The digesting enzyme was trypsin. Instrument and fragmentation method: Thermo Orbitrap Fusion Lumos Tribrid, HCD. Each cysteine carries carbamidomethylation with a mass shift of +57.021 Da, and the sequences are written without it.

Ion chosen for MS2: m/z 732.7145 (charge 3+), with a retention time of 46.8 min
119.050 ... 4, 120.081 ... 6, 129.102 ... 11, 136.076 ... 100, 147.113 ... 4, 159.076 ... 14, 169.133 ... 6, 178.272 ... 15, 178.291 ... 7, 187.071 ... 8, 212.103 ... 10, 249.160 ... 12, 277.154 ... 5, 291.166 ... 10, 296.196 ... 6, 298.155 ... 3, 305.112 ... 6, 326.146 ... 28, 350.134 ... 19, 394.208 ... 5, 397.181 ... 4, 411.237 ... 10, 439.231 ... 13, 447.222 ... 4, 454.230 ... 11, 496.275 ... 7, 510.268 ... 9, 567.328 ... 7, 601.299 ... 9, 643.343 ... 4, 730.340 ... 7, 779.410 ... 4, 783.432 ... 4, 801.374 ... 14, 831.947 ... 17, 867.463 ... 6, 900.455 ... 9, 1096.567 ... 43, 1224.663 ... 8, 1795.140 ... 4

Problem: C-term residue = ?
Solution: K = lysine.

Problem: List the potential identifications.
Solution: DAYLAPNNLKPVVAEFYGSK, probability 0.99

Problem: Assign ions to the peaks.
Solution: imm(F) at 120.081; y1-H2O at 129.102; imm(Y) at 136.076; y1 at 147.113; a2 at 159.076; b2 at 187.071; int. PN at 212.103; int. YL-CO at 249.160; int. YL at 277.154; y3 at 291.166; int. PVV at 296.196; int. PNN at 326.146; b3 at 350.134; int. APNN at 397.181; int. PNNL at 439.231; int. VAEF at 447.222; y4 at 454.230; int. PVVAE at 496.275; int. PNNLK at 567.328; y5 at 601.299; int. PVVAEF at 643.343; y6 at 730.340; y7 at 801.374; y15 2+ at 831.947; y16 2+ at 867.463; y10 at 1096.567; y11 at 1224.663

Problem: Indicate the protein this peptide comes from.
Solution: Serotransferrin (TF, P02787), residues 88 to 107.

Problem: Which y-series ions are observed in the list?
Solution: y1, y3, y4, y5, y6, y7, y10, y11, y15 and y16.